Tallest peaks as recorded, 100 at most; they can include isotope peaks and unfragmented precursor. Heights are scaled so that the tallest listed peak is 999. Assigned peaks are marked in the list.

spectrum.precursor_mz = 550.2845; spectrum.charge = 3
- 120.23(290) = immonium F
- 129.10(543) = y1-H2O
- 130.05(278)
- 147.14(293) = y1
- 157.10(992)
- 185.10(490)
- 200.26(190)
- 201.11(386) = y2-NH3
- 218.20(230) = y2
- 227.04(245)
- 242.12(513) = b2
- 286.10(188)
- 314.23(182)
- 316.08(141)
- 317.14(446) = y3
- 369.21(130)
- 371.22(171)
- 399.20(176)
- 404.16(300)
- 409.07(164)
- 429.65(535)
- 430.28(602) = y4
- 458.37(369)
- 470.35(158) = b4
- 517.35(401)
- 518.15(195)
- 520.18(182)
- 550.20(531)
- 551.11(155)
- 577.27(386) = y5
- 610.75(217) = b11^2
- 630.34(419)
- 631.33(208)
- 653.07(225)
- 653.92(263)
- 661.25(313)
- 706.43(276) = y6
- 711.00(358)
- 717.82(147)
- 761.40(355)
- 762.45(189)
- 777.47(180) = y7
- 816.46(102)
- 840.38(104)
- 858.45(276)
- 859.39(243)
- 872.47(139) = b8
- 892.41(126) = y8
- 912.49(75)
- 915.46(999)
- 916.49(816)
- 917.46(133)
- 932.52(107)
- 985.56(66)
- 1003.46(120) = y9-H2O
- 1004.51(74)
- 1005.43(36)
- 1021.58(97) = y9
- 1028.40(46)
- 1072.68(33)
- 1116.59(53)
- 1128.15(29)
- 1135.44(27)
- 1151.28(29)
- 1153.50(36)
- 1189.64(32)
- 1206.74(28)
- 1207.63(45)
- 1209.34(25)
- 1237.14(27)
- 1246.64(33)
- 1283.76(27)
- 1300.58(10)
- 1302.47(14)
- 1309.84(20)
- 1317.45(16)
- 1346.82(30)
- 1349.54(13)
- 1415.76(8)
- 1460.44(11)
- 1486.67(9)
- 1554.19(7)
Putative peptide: LQLDSAEDAEFIVAK
Confidence: 99%
Chemical formula: C73H117N17O26
Monoisotopic mass: 1647.8356 Da
Explained intensity: 29%
Cleavages seen: 11 of 14
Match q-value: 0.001

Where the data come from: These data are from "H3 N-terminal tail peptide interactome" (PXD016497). Sample origin: Xenopus laevis. The sample: material: egg extract; extract: biotinylated H3.3 N-terminal tail peptide pull-down, streptavidin beads. Cleavage enzyme: trypsin. Instrument: Orbitrap Fusion, HCD. Fragment tolerance: 0.5 m/z.